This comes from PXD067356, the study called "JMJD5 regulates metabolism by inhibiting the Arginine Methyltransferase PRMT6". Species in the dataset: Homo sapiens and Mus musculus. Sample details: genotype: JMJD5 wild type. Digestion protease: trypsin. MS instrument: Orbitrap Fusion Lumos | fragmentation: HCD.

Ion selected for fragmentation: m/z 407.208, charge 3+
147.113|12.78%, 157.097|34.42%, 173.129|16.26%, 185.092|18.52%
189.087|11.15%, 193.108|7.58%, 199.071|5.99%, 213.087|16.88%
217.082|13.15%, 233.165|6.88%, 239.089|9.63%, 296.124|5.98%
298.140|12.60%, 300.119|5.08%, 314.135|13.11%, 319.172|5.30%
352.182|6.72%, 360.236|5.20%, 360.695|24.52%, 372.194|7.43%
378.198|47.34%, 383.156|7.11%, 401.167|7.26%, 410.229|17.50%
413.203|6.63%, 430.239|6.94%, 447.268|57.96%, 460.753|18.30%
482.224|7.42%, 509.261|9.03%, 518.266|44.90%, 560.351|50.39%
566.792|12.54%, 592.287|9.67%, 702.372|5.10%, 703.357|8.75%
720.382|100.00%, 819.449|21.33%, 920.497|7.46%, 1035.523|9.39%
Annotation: y1 147.113, a2 157.097, b2 185.092, internal DT-CO 189.087, internal DT-H2O 199.071, internal PD 213.087, internal DT 217.082, internal PDT-H2O 296.124, b3 300.119, internal PDT 314.135, y6-NH3(2+) 352.182, y3 360.236, y6(2+) 360.695, y10(3+) 378.198, b4-H2O 383.156, b4 401.167, y7(2+) 410.229, internal PDTV 413.203, y4-NH3 430.239, y4 447.268, y8(2+) 460.753, b5-H2O 482.224, y9-H2O(2+) 509.261, y9(2+) 518.266, y5 560.351, y10(2+) 566.792, y6-H2O 702.372, y6-NH3 703.357, y6 720.382, y7 819.449, y8 920.497, y9 1035.523
Match: SPDTVC[Carbamidomethyl]LSRGK (very high, 99%)
Mods: carbamidomethylation on C6 | Share of listed intensity explained: 89% | Protein match: Protein DBF4 homolog A (DBF4, Q9UBU7) | Protein positions: 130-140 | Taxon: Homo sapiens